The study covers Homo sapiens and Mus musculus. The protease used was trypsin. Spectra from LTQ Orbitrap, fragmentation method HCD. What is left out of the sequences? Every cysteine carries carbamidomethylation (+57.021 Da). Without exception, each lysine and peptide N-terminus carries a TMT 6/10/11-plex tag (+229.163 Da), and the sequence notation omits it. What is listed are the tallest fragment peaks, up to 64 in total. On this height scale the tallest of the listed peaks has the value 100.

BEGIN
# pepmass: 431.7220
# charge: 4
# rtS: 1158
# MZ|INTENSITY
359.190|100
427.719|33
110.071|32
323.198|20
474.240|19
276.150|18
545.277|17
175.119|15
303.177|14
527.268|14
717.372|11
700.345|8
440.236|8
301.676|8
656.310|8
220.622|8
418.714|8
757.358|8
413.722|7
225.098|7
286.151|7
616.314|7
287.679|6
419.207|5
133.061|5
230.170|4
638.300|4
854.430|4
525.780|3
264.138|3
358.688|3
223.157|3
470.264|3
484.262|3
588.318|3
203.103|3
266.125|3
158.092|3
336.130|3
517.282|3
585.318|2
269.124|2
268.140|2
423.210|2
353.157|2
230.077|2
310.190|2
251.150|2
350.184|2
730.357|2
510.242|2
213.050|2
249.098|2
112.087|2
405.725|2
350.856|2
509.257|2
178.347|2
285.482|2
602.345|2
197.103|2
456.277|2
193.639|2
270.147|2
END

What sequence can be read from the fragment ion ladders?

The precursor at m/z 431.7220, charge 4+, has a neutral mass of 1722.859 Da.

In the y series, reading runs from the C-terminus and begins at water plus a proton (19.018):
y1 175.119: +156.101 = R
y2 303.177: +128.058 = Q
y3 440.236: +137.059 = H
y4 527.268: +87.032 = S
y5 656.310: +129.042 = E
y6 757.358: +101.048 = T
What is left from the last y ion to MH+: 966.51 = a gap, left open

b series, N-terminal residue first, counted from a proton (1.007):
b(n) 602.345: +601.338 = maybe W + W, after taking off the terminal +229.16
b(n) 717.372: +115.027 = D
b(n) 854.430: +137.058 = H

The complement of y 757.358 lies 113.09 from b 854.430: L/I

That gives (601.338 Da)DHLTESHQR; these steps do not settle the rest. I and L are not distinguished.

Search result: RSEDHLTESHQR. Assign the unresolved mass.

[+229.1629]-RSE accounts for the 601.338 gap (calc. 601.339).
The whole peptide comes to 1722.860 Da, against 1722.859 measured.

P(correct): 0.99
Labelled peaks: 110.071 is imm. H | 112.087 is imm. R-NH3 | 158.092 is y1-NH3 | 175.119 is y1 | 193.639 is b1++ | 197.103 is SH-CO internal | 220.622 is y3++ | 223.157 is HL-CO internal | 225.098 is SH internal | 230.170 is tag ion | 251.150 is HL internal | 264.138 is y4++ | 266.125 is HQ internal | 285.482 is b5+++ | 286.151 is y2-NH3 | 301.676 is b3++ | 303.177 is y2 | 350.184 is b4-H2O++ | 353.157 is SHQ internal | 359.190 is b4++ | 418.714 is b5-H2O++ | 419.207 is b5-NH3++ | 423.210 is y3-NH3 | 427.719 is b5++ | 440.236 is y3 | 456.277 is b2-NH3 | 484.262 is b6++ | 509.257 is y4-H2O | 510.242 is y4-NH3 | 525.780 is b7-H2O++ | 527.268 is y4 | 585.318 is b3-NH3 | 602.345 is b3 | 638.300 is y5-H2O | 656.310 is y5 | 700.345 is b4-NH3 | 717.372 is b4 | 757.358 is y6 | 854.430 is b5